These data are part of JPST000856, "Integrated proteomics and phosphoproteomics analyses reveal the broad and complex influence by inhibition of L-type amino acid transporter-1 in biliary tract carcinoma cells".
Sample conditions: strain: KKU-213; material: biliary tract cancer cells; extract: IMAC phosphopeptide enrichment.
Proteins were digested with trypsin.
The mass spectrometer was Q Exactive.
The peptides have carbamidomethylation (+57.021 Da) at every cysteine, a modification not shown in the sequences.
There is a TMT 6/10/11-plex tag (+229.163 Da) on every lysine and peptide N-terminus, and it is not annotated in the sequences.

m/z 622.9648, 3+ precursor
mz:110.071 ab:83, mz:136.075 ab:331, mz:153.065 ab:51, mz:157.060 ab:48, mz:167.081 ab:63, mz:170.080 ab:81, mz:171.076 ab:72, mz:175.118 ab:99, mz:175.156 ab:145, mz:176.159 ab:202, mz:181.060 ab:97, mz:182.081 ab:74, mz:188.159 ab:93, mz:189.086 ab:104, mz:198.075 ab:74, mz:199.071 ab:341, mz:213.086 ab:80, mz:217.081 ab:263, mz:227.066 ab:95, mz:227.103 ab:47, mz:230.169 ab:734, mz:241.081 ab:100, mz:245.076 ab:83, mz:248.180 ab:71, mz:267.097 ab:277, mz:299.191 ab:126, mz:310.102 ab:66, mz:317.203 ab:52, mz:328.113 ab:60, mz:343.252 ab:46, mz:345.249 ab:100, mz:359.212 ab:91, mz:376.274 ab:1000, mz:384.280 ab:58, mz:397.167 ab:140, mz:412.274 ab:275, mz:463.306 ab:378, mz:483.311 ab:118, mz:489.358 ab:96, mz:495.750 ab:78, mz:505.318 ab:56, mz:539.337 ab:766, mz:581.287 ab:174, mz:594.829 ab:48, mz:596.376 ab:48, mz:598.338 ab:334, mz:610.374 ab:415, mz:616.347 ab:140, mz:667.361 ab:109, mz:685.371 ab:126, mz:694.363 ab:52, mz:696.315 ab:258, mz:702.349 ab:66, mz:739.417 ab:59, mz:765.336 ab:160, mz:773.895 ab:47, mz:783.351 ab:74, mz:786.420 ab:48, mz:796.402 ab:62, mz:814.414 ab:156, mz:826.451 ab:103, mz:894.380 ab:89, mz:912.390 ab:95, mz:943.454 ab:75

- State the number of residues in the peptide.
  The peptide has 12 residues.

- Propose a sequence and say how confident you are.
  S[Phospho]IADSEESEAYK
Match confidence: confident, 99%

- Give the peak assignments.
  y1 at 376.274, y2 at 539.337, y3 at 610.374, y4 at 739.417, y5 at 826.451, b1 at 397.167, b3 at 581.287, b4 at 696.315, b5 at 783.351, b6 at 912.390, b2-H3PO4 at 412.274, b3-H3PO4 at 483.311, b4-H3PO4 at 598.338, b5-H3PO4 at 685.371, b5-H2O at 765.336, b6-H3PO4 at 814.414, b6-H2O at 894.380, b7-H3PO4 at 943.454, int. SE-CO at 189.086, int. SE-H2O at 199.071, int. SE at 217.081, Imm-Y at 136.075, intact tag at 230.169

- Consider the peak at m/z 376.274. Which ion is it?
  m/z 376.274, ion y1, the last residue (K), charge 1+.

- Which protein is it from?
  Replication termination factor 2 (RTF2, Q9BY42), residues 268 to 279.

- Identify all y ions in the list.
  y1, y2, y3, y4 and y5.

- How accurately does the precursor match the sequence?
  Calculated m/z: 622.9640; error: +1.3 ppm.